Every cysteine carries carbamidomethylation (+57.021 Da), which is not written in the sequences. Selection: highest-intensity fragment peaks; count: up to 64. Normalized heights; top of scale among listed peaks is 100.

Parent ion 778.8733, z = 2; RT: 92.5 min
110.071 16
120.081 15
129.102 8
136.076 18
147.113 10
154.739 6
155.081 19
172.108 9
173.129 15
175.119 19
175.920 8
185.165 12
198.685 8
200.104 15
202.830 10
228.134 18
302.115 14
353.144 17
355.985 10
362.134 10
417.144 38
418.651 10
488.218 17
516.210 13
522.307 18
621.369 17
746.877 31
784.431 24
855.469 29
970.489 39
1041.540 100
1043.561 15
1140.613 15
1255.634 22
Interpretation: PGM(+15.99)DVADAYVTFVR - 0.60; alternatively P(+15.99)GMDVADAYVTFVR - 0.35
The peaks do not settle the modification site.
Measured neutral mass: 1555.732 Da
Peaks accounted for for the leading candidate:
175.12 → y(1)
522.31 → y(4)
621.37 → y(5)
784.43 → y(6)
855.47 → y(7)
970.49 → y(8)
1041.54 → y(9)
1140.61 → y(10)
1255.63 → y(11)
155.08 → b(2)
302.12 → b(3)
417.14 → b(4)
516.21 → b(5)
353.14 → b(4)-CH4SO
488.22 → a(5)
746.88 → precursor-CH4SO++
362.13 → internal M(+15.99)DV
120.08 → Imm-F
136.08 → Imm-Y

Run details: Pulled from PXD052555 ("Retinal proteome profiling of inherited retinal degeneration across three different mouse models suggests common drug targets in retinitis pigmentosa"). The sample originates from Mus musculus. Experimental condition: material: retina; genotype: wild type; health: healthy; time: postnatal day 38; setting: dark rearing to postnatal day 28, then cyclic light rearing for 9 days; sex: male. The protease here was trypsin. Fragment spectra were generated by HCD and measured on Q Exactive.